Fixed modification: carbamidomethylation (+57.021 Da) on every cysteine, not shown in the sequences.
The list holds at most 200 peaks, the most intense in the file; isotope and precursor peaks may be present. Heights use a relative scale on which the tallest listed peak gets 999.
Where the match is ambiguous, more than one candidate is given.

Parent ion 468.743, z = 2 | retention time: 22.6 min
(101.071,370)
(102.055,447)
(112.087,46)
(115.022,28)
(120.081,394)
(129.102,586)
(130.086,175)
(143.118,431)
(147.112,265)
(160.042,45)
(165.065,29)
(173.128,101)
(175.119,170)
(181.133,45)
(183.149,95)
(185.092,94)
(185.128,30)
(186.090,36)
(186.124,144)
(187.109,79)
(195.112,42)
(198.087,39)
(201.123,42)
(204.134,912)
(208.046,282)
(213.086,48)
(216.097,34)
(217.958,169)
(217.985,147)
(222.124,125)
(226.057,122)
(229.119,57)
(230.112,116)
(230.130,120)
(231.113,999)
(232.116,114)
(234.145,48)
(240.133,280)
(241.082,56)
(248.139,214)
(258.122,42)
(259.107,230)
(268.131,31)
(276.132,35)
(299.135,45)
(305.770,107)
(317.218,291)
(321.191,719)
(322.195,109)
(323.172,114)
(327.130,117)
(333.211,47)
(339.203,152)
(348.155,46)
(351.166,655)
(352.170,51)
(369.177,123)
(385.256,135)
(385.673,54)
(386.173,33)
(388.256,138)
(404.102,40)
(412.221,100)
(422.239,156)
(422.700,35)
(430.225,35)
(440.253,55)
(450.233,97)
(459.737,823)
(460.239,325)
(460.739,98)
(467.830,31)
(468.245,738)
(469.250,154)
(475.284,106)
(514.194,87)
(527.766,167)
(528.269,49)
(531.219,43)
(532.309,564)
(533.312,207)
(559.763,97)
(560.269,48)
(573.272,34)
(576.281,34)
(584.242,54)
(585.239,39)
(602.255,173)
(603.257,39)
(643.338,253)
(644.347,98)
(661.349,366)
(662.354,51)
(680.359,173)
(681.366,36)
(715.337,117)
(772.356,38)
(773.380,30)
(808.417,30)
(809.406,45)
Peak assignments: 147.112 = y1 +K; 204.134 = y2 +G; 317.218 = y3 +L; 388.256 = y4 +A; 475.284 = y5 +S; 532.309 = y6 +G; 661.349 = y7 +E; 808.417 = y8 +F; 276.132 = b2 +QF; 129.102 = y1-H2O; 130.086 = y1-NH3; 186.124 = y2-H2O; 187.109 = y2-NH3; 643.338 = y7-H2O; 258.122 = b2-H2O; 259.107 = b2-NH3; 531.219 = b5-H2O; 602.255 = b6-H2O; 715.337 = b7-H2O; 772.356 = b8-H2O; 101.071 = a1; 248.139 = a2; 459.737 = p-H2O^2; 198.087 = int GSA-H2O; 216.097 = int GSA; 102.055 = E immonium; 120.081 = F immonium; 460.239 = p-H2O^2+i; 460.739 = p-H2O^2+2i; 533.312 = y6+i; 603.257 = b6-H2O+i; 644.347 = y7-H2O+i; 662.354 = y7+i
Suggested sequence: QFEGSALGK
Posterior probability: 0.99
Modified residues: none
Calculated mass: 935.4712 Da
Protein: Apolipoprotein A-I (APOA1, P02647)
Position in protein: 56-64
Species: Homo sapiens
Neutral mass: 935.471 Da
Termini: one end was not made by the enzyme

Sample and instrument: The sample originates from Homo sapiens. The study characterises the protein composition of HDL particles isolated from plasma of non-diabetic hemodialysis patients and compares it with HDL from healthy potential kidney donors. Label-free quantification identifies HDL proteins that are more or less abundant in hemodialysis patients. Conditions of this sample: material: HDL from plasma; clinical group: hemodialysis, non-diabetic. The digest was prepared with trypsin. Acquired on Q Exactive.